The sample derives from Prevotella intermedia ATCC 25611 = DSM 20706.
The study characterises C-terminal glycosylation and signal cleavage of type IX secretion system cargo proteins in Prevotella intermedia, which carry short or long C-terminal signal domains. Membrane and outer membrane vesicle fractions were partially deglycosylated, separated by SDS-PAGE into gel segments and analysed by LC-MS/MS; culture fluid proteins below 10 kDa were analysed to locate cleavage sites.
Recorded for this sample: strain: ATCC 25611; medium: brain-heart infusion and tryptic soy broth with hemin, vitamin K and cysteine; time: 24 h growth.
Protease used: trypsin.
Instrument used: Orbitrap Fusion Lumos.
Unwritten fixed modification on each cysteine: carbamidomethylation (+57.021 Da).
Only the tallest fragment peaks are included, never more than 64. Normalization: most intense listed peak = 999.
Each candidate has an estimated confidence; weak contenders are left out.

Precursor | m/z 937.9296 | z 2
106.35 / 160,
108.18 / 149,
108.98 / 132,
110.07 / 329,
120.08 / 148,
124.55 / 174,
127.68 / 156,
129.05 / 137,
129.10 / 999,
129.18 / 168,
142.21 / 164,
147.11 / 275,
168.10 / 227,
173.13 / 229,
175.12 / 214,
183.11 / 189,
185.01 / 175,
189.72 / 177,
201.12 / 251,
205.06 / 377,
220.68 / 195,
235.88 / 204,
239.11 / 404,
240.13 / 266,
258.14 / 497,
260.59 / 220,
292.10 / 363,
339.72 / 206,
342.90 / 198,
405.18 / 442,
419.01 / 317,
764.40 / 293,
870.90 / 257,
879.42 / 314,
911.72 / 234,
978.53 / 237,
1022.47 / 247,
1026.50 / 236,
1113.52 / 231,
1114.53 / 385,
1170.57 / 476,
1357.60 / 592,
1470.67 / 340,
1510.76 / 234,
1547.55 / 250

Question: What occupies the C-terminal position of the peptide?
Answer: Lysine, written K.

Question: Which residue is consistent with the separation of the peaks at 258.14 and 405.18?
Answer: Gap of 147.04 observed, consistent with residue mass 147.04 for methionine (M) with oxidation.

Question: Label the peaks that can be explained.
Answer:
m/z 147.11: y1
m/z 764.40: y6
m/z 879.42: y7
m/z 1026.50: y8
m/z 1113.52: y9
m/z 1357.60: y11
m/z 1470.67: y12
m/z 201.12: b2
m/z 258.14: b3
m/z 405.18: b4
m/z 129.10: y1-H2O
m/z 183.11: b2-H2O
m/z 240.13: b3-H2O
m/z 173.13: a2
m/z 292.10: int SGM[+15.9949]
m/z 120.08: imm F

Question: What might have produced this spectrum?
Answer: ISGM[+15.9949]IDESFDTEQMKK [99%]

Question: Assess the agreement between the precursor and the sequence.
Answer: By calculation the m/z is 937.9292, which means an error of +0.5 ppm.

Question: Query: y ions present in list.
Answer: y1, y6, y7, y8, y9, y11 and y12.

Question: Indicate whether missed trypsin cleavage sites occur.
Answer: 1 in total, after K15.